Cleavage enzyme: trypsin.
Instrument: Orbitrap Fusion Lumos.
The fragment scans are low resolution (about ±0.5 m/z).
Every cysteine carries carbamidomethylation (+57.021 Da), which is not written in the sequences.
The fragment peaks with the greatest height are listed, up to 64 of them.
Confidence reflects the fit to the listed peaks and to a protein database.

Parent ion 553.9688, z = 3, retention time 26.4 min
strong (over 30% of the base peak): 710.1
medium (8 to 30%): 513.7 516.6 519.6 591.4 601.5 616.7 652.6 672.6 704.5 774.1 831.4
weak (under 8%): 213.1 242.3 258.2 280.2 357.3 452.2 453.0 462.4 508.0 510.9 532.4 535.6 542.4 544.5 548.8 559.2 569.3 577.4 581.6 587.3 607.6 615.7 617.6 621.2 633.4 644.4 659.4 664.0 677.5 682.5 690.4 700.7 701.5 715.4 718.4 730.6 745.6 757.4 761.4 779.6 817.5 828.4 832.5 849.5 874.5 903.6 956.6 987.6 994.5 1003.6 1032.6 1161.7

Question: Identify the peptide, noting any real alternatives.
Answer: LKDAAEEAKIELSSR 99%

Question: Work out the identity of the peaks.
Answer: {"242.3": "b2", "357.3": "b3", "462.4": "y4", "516.6": "y14+++ or y9++", "591.4": "y5", "616.7": "y11++", "652.6": "y12++", "704.5": "y6", "710.1": "y13++", "757.4": "b7", "774.1": "y14++", "828.4": "b8", "903.6": "y8", "956.6": "b9", "1032.6": "y9", "1161.7": "y10"}

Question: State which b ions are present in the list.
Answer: b2, b3, b7, b8 and b9.

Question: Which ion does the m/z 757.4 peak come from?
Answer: The ion b7 gives the peak at m/z 757.4; it corresponds to the first 7 residues (LKDAAEE), charge 1+.